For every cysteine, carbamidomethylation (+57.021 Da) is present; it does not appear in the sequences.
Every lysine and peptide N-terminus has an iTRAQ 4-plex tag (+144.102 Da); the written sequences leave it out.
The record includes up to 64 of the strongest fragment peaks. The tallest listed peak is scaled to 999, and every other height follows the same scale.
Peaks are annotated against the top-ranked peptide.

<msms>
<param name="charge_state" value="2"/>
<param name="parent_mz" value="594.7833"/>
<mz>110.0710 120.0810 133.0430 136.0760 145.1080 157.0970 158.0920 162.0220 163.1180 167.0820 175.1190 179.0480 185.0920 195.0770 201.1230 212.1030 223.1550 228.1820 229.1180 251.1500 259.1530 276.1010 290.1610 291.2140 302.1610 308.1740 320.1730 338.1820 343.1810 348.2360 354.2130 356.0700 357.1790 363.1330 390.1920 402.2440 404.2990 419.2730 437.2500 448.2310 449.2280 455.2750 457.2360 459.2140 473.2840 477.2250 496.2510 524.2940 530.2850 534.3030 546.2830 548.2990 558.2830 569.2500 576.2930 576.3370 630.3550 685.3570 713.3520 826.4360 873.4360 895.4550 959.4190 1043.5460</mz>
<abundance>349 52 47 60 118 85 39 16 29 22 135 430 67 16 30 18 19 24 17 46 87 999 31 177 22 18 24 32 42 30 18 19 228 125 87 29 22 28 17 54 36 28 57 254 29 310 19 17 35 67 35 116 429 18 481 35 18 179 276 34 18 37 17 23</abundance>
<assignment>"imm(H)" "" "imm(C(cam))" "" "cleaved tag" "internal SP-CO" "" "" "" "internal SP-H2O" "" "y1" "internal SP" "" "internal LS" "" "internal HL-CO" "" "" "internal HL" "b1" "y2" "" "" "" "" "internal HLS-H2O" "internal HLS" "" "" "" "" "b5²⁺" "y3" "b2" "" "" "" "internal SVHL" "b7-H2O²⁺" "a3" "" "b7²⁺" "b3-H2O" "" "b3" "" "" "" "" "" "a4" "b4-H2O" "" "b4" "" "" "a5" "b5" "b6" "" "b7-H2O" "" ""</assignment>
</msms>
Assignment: NMSVHLSPC, confident
Molecular formula: C46[13C]3H81N14[15N]O15S2
Calculated mass: 1187.5549 Da
Intensity explained: 81%
Neutral mass: 1187.552 Da
Cleavage: one end was not made by the enzyme
Stretches of unproven order: none

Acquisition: The sample is from Mus musculus. Experimental condition: material: sperm; itraq mix: Cmtm4 knockout and wild type. Digestion enzyme: trypsin. Note that the instrument was Q Exactive.